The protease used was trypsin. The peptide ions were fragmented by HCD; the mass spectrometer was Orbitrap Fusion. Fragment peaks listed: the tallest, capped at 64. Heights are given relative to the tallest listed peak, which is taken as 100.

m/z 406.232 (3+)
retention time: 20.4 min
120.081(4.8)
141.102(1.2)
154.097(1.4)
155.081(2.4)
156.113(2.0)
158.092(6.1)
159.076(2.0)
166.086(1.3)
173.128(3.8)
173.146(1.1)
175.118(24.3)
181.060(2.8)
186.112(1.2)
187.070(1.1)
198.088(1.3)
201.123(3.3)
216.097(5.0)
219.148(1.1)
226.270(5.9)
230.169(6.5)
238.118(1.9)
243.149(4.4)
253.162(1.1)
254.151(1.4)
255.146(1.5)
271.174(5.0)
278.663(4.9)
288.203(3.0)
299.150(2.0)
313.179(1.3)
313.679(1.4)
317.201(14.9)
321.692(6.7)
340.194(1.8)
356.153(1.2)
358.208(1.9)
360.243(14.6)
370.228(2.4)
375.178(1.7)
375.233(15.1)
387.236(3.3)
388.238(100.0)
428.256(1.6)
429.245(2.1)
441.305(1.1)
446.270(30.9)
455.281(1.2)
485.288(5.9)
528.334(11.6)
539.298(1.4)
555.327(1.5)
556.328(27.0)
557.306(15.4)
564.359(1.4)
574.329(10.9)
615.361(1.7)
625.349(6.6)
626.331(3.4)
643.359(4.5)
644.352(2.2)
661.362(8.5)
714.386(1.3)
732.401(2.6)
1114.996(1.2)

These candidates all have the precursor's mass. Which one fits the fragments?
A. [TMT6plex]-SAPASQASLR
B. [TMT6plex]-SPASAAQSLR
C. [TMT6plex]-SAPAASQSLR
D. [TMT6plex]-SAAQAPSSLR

Candidate A, [TMT6plex]-SAPASQASLR. b and y ions that find a matching peak: 12 for A, 9 for B, 10 for C and 5 for D.

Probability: 99%
Peaks accounted for:
y1	175.118
y2	288.203
y3	375.233
y4	446.270
y5	574.329
y6	661.362
y7	732.401
b1	317.201
b2	388.238
b3	485.288
b4	556.328
b5	643.359
y1-17	158.092
y2-17	271.174
y3-17	358.208
y4-18	428.256
y4-17	429.245
y5-17	557.306
y5-18^2+	278.663
y7-18	714.386
b2-18	370.228
b5-18	625.349
a2	360.243
a4	528.334
a5	615.361
internal-AS	159.076
internal-SL-28	173.128
internal-SQ-18	198.088
internal-SL	201.123
internal-SQ	216.097
whole tag	230.169